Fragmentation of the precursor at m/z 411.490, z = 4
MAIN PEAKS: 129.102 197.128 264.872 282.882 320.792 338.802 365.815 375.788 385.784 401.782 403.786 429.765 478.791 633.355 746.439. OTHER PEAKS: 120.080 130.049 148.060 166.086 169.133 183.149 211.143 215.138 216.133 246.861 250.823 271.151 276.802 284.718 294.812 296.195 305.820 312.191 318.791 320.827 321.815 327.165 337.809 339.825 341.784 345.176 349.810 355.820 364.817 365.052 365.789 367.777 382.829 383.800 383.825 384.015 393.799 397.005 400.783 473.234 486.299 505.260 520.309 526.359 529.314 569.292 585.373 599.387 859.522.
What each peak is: [(148.060, "y1"), (505.260, "y5"), (633.355, "y6"), (746.439, "y7"), (859.522, "y8"), (478.791, "y9++"), (529.314, "y10++"), (216.133, "b2"), (345.176, "b3"), (473.234, "b4"), (130.049, "y1-H2O"), (520.309, "y10-H2O++"), (327.165, "b3-H2O"), (569.292, "b5-NH3")]
Shortlist:
  SKEQLTPLIKKAGTE (very strong, 99%)
Mods: none; Formula: C72H127N19O24; Calculated mass: 1641.9301 Da; Cleavages seen: 10 of 14; Source protein: Apolipoprotein A-II (APOA2, P02652); Protein positions: 68-82; Species: Homo sapiens; Neutral mass: 1641.931 Da; Residues the ladder does not order: S1-K2, K11-T14

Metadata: Species: Homo sapiens. The sample: material: tumor tissue; clinical group: clear cell renal cell carcinoma; extract: HLA class II peptides (Tü39 and L243 immunoprecipitation). These are peptides measured without any protease digest. Acquisition: HCD on LTQ Orbitrap.